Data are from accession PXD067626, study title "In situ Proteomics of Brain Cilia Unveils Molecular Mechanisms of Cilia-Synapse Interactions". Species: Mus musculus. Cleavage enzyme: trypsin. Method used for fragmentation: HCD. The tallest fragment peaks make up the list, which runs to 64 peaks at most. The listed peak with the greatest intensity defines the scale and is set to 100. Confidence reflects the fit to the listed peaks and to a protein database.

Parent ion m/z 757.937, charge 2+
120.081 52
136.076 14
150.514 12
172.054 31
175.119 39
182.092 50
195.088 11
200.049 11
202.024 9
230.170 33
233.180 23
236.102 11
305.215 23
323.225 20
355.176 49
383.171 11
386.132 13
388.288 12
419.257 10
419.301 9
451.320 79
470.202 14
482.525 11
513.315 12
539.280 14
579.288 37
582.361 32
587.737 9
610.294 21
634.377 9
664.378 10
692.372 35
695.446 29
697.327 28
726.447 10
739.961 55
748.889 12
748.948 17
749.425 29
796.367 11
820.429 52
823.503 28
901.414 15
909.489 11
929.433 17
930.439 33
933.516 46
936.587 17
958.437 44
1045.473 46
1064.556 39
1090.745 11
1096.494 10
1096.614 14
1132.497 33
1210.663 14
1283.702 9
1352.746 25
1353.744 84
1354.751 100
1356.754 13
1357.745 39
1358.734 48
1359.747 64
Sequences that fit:
1) (+304.21)-NC(+57.02)IQLMK(+304.21) [99%]
Modifications: a TMTpro tag on the N-terminus, carbamidomethylation on C2 and a TMTpro tag on K7
Elemental formula: C53[13C]14H117N13[15N]4O17S2
Bond coverage: 6 of 6
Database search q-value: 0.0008
From protein: Tripeptidyl-peptidase 2 (Tpp2, Q64514)
Position in protein: 1230-1236
Observed mass: 1513.859 Da
Order taken from the database: none
Annotation: 451.320 y1; 582.361 y2; 695.446 y3; 823.503 y4; 936.587 y5; 1096.614 y6; 419.257 b1; 579.288 b2; 692.372 b3; 820.429 b4; 933.516 b5; 1064.556 b6; 664.378 a3; 749.425 precursor-NH3²⁺; 305.215 whole tag